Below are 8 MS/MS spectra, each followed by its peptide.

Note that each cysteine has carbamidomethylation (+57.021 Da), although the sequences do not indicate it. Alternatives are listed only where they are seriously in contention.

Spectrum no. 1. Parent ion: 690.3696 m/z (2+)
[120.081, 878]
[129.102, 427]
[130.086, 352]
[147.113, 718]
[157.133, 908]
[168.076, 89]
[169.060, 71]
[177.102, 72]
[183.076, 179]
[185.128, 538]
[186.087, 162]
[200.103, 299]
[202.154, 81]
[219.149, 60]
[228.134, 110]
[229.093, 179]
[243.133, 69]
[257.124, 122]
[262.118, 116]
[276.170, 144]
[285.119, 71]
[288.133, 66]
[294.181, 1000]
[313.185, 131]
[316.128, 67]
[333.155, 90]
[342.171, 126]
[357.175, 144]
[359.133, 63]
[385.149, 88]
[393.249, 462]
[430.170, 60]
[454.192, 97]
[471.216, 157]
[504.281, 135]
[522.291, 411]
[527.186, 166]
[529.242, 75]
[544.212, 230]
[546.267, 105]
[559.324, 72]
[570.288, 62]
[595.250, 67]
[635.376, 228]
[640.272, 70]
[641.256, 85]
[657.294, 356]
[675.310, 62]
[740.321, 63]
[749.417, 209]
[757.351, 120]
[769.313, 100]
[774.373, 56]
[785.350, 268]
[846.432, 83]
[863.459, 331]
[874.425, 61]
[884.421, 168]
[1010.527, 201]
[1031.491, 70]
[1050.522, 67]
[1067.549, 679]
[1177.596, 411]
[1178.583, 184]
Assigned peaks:
m/z 294.181: y2
m/z 157.133: a2
m/z 120.081: Imm-F
m/z 147.113: y1
m/z 1067.549: y9
m/z 185.128: b2
m/z 393.249: y3
m/z 129.102: y1-H2O
m/z 1177.596: y10-H2O
m/z 522.291: y4
m/z 130.086: y1-NH3
m/z 863.459: y7
m/z 200.103: AQ internal
m/z 635.376: y5
m/z 749.417: y6
m/z 1010.527: y8
m/z 1178.583: y10-NH3
m/z 229.093: NN internal
m/z 186.087: QG internal
m/z 471.216: NNLE internal
m/z 276.170: y2-H2O
m/z 357.175: NLE internal
m/z 504.281: y4-H2O
m/z 313.185: b3
m/z 257.124: AQG internal
m/z 262.118: FN internal
m/z 228.134: NL internal
m/z 333.155: QGF internal
m/z 846.432: y7-NH3
m/z 243.133: LE internal
m/z 1050.522: y9-NH3
Suggested sequence: LAQGFNNLEVFK, confident, 99%

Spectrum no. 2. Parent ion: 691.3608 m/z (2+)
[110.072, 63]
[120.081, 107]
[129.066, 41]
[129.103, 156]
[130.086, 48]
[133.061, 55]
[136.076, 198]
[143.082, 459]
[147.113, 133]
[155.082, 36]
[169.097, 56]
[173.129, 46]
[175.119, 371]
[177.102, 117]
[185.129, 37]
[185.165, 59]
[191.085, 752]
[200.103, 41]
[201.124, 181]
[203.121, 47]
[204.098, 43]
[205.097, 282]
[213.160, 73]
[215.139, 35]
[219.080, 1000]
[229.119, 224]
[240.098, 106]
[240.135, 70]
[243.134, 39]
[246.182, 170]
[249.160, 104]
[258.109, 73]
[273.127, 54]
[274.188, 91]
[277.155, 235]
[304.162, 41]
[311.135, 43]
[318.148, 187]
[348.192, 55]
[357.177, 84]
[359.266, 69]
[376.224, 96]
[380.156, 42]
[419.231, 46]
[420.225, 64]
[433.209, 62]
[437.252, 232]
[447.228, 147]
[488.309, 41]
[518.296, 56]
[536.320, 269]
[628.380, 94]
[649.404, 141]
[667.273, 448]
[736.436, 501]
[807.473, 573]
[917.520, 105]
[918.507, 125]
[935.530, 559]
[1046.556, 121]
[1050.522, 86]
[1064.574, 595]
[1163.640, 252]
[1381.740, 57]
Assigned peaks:
m/z 219.080: b2
m/z 191.085: a2
m/z 1064.574: y9
m/z 807.473: y7
m/z 935.530: y8
m/z 736.436: y6
m/z 175.119: y1
m/z 536.320: y4
m/z 1163.640: y10
m/z 437.252: y3
m/z 229.119: VE internal
m/z 136.076: Imm-Y
m/z 318.148: b3
m/z 201.124: SI internal
m/z 649.404: y5
m/z 918.507: y8-NH3
m/z 1046.556: y9-H2O
m/z 240.098: EQ-H2O internal
m/z 917.520: y8-H2O
m/z 376.224: IVY internal
m/z 274.188: y2
m/z 357.177: VEQ internal
m/z 258.109: EQ internal
m/z 213.160: IV internal
m/z 420.225: y3-NH3
m/z 185.165: IV-CO internal
m/z 173.129: SI-CO internal
m/z 200.103: QA internal
Suggested sequence: SMVEQASIVYVR, confident, 99%

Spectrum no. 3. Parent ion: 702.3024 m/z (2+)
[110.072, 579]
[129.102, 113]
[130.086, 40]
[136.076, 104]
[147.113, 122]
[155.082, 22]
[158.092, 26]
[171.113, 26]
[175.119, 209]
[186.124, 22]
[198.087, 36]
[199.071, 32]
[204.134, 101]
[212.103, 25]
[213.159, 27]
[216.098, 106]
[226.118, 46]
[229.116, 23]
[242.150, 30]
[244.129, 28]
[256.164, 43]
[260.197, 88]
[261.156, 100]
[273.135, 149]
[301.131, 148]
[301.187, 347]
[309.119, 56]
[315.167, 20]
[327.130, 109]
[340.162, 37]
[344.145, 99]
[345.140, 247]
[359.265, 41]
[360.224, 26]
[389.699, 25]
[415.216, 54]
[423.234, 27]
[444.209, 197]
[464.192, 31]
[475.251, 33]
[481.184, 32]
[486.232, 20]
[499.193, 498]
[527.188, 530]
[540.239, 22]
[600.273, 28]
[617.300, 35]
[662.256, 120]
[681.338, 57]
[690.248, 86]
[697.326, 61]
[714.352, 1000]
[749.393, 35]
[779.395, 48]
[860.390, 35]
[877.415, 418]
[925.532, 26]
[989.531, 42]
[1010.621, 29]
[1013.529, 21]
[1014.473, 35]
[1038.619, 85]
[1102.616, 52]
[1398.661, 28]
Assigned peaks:
m/z 714.352: y6
m/z 110.072: Imm-H
m/z 527.188: b4
m/z 499.193: a4
m/z 877.415: y7
m/z 175.119: y1
m/z 273.135: YH-CO internal
m/z 301.131: YH internal
m/z 662.256: a5
m/z 136.076: Imm-Y
m/z 690.248: b5
m/z 697.326: y6-NH3
m/z 340.162: PNQ internal
m/z 617.300: y5
m/z 1014.473: y8
m/z 860.390: y7-NH3
m/z 199.071: a2
m/z 464.192: YHY internal
m/z 600.273: y5-NH3
m/z 158.092: y1-NH3
m/z 212.103: PN internal
m/z 540.239: PNQAE internal
m/z 486.232: y4-NH3
Suggested sequence: [Gln->pyro-Glu]-QDYHYPNQAER, confident, 99%

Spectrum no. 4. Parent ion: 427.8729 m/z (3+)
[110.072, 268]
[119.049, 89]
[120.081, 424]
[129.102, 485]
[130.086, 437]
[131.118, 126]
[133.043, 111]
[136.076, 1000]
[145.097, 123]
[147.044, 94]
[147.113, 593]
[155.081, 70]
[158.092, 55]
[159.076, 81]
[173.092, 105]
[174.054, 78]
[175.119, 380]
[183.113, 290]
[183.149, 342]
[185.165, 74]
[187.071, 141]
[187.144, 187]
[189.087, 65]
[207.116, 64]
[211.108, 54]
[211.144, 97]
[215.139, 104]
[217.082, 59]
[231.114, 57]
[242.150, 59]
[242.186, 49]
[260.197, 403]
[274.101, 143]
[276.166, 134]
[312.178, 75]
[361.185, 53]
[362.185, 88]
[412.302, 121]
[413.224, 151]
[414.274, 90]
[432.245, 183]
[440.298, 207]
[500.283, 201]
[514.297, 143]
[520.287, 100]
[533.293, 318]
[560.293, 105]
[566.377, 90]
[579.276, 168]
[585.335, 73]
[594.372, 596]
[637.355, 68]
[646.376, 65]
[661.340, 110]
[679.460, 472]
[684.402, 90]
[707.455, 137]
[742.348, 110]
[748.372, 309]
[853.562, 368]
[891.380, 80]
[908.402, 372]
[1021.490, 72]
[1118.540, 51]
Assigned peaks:
m/z 136.076: Imm-Y
m/z 120.081: Imm-F
m/z 175.119: y1
m/z 908.402: y7
m/z 748.372: y6
m/z 110.072: Imm-H
m/z 413.224: y3
m/z 276.166: y2
m/z 133.043: Imm-C(cam)
m/z 661.340: y5
m/z 560.293: y4
m/z 891.380: y7-NH3
m/z 1021.490: y8
m/z 207.116: y3^2+
m/z 158.092: y1-NH3
m/z 1118.540: y9
Suggested sequence: YPLCSTFHTR, confident, 99%

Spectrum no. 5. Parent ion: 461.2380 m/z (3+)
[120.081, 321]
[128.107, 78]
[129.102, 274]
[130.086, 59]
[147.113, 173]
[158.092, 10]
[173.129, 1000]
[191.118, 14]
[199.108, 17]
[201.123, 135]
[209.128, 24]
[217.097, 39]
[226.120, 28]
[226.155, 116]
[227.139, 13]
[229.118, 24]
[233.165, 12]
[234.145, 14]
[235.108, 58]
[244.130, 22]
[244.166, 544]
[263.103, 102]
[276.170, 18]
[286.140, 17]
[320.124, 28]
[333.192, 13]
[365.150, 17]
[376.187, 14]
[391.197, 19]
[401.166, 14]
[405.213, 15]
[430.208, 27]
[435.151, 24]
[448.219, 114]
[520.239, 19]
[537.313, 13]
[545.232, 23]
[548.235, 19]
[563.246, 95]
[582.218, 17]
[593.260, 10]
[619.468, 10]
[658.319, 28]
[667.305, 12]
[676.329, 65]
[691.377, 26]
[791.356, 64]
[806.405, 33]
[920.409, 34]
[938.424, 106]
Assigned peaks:
m/z 173.129: a2
m/z 244.166: y2
m/z 120.081: Imm-F
m/z 129.102: y1-H2O
m/z 147.113: y1
m/z 201.123: b2
m/z 226.155: y2-H2O
m/z 448.219: DGFK internal
m/z 263.103: FD internal
m/z 130.086: y1-NH3
m/z 235.108: FD-CO internal
m/z 806.405: y7
m/z 320.124: DGF internal
m/z 691.377: y6
m/z 229.118: DI internal
m/z 244.130: KD internal
m/z 391.197: FKD internal
m/z 276.170: FK internal
m/z 286.140: IDG internal
m/z 401.166: DIDG internal
m/z 376.187: IFD internal
m/z 333.192: GFK internal
m/z 227.139: y2-NH3
Suggested sequence: SIFDIDGFKDPK, probable, 90%

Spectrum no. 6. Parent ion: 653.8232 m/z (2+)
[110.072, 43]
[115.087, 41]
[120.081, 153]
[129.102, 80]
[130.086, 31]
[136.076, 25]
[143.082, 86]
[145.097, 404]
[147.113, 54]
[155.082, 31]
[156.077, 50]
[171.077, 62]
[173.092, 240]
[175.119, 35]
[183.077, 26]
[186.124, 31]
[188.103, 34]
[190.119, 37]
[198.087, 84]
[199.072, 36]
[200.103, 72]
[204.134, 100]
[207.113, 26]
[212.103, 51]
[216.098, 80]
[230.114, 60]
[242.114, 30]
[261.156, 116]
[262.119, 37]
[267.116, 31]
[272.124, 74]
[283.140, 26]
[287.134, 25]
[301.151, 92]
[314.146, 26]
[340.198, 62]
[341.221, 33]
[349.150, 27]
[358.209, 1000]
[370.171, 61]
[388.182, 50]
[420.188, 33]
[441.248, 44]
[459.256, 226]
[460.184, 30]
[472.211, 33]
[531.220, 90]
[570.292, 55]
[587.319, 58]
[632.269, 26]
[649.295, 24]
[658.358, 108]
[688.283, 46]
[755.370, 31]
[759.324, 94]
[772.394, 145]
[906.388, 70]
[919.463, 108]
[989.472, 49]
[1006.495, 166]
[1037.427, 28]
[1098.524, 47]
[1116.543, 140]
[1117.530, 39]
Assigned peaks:
m/z 358.209: y4
m/z 145.097: a2
m/z 173.092: b2
m/z 459.256: y5
m/z 1006.495: y10
m/z 120.081: Imm-F
m/z 772.394: y8
m/z 1116.543: y11-H2O
m/z 261.156: y3
m/z 919.463: y9
m/z 658.358: y7
m/z 204.134: y2
m/z 301.151: b3
m/z 198.087: QS-H2O internal
m/z 216.098: QS internal
m/z 129.102: y1-H2O
m/z 200.103: AQ internal
m/z 340.198: y4-H2O
m/z 370.171: b4-H2O
m/z 230.114: QT internal
m/z 587.319: y6
m/z 570.292: y6-NH3
m/z 147.113: y1
m/z 212.103: PGG internal
m/z 388.182: b4
m/z 989.472: y10-NH3
m/z 441.248: y5-H2O
m/z 1117.530: y11-NH3
m/z 262.119: FN internal
m/z 188.103: QS-CO internal
m/z 420.188: SFNA internal
m/z 755.370: y8-NH3
m/z 155.082: b2-H2O
m/z 186.124: y2-H2O
m/z 130.086: y1-NH3
m/z 349.150: SFN internal
m/z 632.269: b6-NH3
m/z 283.140: b3-H2O
m/z 314.146: NAQ internal
m/z 287.134: AQS internal
m/z 649.295: b6
Suggested sequence: TAQSFNAQTPGGK, confident, 99%

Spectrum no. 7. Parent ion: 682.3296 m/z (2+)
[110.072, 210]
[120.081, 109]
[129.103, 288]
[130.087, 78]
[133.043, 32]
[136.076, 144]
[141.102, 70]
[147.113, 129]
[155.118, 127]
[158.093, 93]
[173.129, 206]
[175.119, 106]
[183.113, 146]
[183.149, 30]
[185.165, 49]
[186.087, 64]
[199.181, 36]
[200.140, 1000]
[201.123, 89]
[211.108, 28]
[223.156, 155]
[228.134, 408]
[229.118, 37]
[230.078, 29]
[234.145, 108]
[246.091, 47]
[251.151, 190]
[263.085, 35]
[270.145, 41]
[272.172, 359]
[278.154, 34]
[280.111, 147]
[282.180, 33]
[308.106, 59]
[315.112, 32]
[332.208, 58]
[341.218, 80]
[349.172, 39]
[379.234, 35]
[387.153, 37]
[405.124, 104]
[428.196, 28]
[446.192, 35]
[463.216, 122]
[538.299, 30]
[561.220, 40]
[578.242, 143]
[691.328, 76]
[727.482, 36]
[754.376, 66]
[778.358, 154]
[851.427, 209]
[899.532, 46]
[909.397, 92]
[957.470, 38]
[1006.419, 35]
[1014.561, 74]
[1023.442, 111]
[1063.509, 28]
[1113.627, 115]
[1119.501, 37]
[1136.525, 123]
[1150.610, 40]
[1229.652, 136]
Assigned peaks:
m/z 200.140: a2
m/z 228.134: b2
m/z 129.103: y1-H2O
m/z 173.129: SI-CO internal
m/z 778.358: y7
m/z 183.113: SI-H2O internal
m/z 578.242: y5
m/z 147.113: y1
m/z 1136.525: y10
m/z 463.216: y4
m/z 1023.442: y9
m/z 234.145: y2
m/z 909.397: y8
m/z 201.123: SI internal
m/z 341.218: b3
m/z 130.087: y1-NH3
m/z 691.328: y6
m/z 246.091: NM internal
m/z 561.220: y5-NH3
m/z 349.172: y3
m/z 229.118: ID internal
m/z 1119.501: y10-NH3
m/z 1006.419: y9-NH3
m/z 446.192: y4-NH3
m/z 230.078: DN internal
m/z 211.108: b2-NH3
Suggested sequence: NILNMSIDNDSK, confident, 99%

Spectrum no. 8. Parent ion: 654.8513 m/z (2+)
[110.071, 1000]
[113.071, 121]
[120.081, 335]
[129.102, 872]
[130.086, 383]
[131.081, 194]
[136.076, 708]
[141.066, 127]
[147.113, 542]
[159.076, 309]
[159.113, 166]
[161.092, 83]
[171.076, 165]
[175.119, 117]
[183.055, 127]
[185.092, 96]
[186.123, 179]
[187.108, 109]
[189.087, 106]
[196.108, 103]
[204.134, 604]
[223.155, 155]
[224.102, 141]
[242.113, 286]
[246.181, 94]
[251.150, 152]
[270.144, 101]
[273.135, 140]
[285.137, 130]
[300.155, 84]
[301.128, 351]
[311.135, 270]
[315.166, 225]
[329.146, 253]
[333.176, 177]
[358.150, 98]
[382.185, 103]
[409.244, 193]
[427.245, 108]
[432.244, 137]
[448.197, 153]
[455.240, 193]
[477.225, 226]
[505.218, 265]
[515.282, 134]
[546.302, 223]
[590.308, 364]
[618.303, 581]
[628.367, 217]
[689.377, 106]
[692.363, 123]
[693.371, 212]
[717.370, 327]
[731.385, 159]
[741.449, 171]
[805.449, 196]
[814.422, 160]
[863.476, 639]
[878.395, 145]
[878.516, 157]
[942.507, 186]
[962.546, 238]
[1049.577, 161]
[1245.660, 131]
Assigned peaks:
m/z 110.071: Imm-H
m/z 129.102: y1-H2O
m/z 136.076: Imm-Y
m/z 863.476: y7
m/z 147.113: y1
m/z 130.086: y1-NH3
m/z 120.081: Imm-F
m/z 159.076: b2
m/z 242.113: b3-H2O
m/z 329.146: b4-H2O
m/z 962.546: y8
m/z 546.302: y4
m/z 693.371: y5
m/z 131.081: a2
m/z 455.240: GLFH internal
m/z 409.244: y3
m/z 1049.577: y9
m/z 448.197: FHY internal
m/z 432.244: y7^2+
m/z 141.066: b2-H2O
m/z 246.181: y2
Suggested sequence: GTTSVGLFHYVK, confident, 99%

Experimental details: Species listed for the study: Spodoptera frugiperda and Trichoplusia ni. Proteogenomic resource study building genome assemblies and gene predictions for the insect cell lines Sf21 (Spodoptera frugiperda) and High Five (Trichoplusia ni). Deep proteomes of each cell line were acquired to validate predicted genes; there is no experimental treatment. Digestion enzyme: trypsin. Fragment peaks have been charge-reduced to 1+ wherever their charge could be determined.